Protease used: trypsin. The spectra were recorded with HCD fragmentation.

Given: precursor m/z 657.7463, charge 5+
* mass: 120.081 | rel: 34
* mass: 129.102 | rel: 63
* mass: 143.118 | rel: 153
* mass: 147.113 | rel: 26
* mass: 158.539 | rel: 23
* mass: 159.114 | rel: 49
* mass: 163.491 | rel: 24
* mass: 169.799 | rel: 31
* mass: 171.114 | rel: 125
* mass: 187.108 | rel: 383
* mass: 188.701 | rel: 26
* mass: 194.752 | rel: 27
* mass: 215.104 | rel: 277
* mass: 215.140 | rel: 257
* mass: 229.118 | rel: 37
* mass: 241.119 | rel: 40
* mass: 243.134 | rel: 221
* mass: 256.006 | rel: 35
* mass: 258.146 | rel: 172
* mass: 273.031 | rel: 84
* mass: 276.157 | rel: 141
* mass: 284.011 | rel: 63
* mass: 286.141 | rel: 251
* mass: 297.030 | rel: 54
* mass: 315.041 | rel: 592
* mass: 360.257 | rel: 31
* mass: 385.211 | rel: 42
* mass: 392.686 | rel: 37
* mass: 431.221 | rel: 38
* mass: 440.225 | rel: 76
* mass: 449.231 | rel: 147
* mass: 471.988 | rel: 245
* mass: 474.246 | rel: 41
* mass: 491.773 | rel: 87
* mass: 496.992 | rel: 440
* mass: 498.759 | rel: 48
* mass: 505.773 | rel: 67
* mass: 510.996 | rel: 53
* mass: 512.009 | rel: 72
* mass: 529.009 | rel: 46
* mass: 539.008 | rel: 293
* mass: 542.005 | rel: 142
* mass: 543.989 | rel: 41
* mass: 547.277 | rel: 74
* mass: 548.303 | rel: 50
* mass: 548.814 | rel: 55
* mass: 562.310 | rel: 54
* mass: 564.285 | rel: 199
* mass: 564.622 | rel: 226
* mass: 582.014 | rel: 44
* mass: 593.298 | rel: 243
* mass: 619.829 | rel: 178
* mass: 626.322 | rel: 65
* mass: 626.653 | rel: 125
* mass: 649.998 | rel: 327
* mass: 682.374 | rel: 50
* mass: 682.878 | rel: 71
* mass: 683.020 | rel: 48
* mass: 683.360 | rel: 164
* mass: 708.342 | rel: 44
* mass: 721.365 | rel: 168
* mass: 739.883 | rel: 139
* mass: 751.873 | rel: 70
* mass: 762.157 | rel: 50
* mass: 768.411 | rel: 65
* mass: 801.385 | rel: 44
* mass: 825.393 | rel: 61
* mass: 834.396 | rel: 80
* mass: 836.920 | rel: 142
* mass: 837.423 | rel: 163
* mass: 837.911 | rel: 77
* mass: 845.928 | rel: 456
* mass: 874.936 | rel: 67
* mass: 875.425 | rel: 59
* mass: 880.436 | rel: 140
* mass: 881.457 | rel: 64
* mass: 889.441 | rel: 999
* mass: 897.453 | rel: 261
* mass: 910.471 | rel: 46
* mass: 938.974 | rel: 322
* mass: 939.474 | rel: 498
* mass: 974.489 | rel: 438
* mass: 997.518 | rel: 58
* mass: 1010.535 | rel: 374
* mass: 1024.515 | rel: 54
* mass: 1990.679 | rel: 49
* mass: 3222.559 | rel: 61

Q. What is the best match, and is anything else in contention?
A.
#1 LELGHLSM(ox)LLDVAVSPDDRFILTADRDEK, 0.99

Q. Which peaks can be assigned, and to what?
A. 120.081: imm(F); 129.102: y1-H2O; 143.118: int. LG-CO; 147.113: y1; 159.114: int. VS-CO; 171.114: int. LG; 187.108: int. VS; 215.104: int. DV; 215.140: a2; 229.118: int. LD; 243.134: b2; 258.146: y2-H2O; 276.157: y2; 286.141: int. DVA; 385.211: int. DVAV; 440.225: b8-H2O 2+; 449.231: b8 2+; 474.246: y8 2+; 505.773: b9 2+; 547.277: y4; 562.310: b10 2+; 564.285: y14 3+; 564.622: y14 3+ M+1; 593.298: y15 3+; 619.829: b11 2+; 626.322: y16 3+; 626.653: y16 3+ M+1; 649.998: y17 3+; 682.374: y11 2+; 682.878: y11 2+ M+1; 683.020: y18 3+; 721.365: y19 3+; 739.883: y12 2+; 834.396: y7; 836.920: y14-H2O 2+; 837.423: y14-NH3 2+; 845.928: y14 2+; 880.436: y15-H2O 2+; 889.441: y15 2+; 897.453: b8; 938.974: y16 2+; 939.474: y16 2+ M+1; 974.489: y17 2+; 1010.535: b9

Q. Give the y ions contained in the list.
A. y1, y2, y4, y7, y8, y11, y12, y14, y15, y16, y17, y18 and y19.

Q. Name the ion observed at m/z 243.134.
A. Ion: b2. m/z: 243.134. Corresponds to the first 2 residues (LE), charge 1+.

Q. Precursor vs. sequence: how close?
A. Compared with the calculated m/z (657.7424), the error amounts to +5.9 ppm.